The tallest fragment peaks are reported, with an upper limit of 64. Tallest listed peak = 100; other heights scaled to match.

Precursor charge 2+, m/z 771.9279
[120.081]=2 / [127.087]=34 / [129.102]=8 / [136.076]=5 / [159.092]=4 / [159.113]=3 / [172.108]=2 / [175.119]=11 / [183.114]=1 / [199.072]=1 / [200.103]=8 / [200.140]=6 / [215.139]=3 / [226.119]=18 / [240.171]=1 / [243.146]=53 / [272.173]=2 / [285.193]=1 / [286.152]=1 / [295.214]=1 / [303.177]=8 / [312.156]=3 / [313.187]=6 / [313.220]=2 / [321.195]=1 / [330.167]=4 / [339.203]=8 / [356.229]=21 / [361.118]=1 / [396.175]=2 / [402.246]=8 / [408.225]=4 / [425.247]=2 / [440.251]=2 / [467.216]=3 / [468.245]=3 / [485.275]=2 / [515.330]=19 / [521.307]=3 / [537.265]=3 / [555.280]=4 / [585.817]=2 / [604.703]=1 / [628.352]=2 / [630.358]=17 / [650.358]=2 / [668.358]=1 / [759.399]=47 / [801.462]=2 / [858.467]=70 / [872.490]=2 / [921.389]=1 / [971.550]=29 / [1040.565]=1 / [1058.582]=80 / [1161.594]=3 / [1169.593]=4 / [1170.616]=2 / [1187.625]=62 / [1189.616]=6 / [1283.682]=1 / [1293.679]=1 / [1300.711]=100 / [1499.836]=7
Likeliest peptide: AK(+43.01)LESLVEDLVQR
Est. probability: 90%
Not ruled out: nothing close
Elemental formula: C66H115N19O23; Backbone bonds with an ion: 11 of 12; Taxon: Pseudomonas aeruginosa
Ion assignments:
175.119 y1
226.119 b2-NH3
243.146 b2
285.193 K(+43.01)L internal
286.152 y2-NH3
303.177 y2
312.156 LES-H2O internal
330.167 LES internal
339.203 b3-NH3
356.229 b3
402.246 y3
468.245 b4-NH3
485.275 b4
515.330 y4
555.280 b5-NH3
630.358 y5
668.358 b6-NH3
759.399 y6
858.467 y7
971.550 y8
1040.565 y9-H2O
1058.582 y9
1187.625 y10
1283.682 y11-NH3
1300.711 y11

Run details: The sample is from Pseudomonas aeruginosa BWHPSA046. Recorded for this sample: strain: PAO1; material: total cell lysate; extract: streptavidin enrichment of desthiobiotin-clicked proteins. Proteins were digested with trypsin. Analysis was carried out on Q Exactive Plus. Charge deconvolution was applied to those fragments whose charge was readable.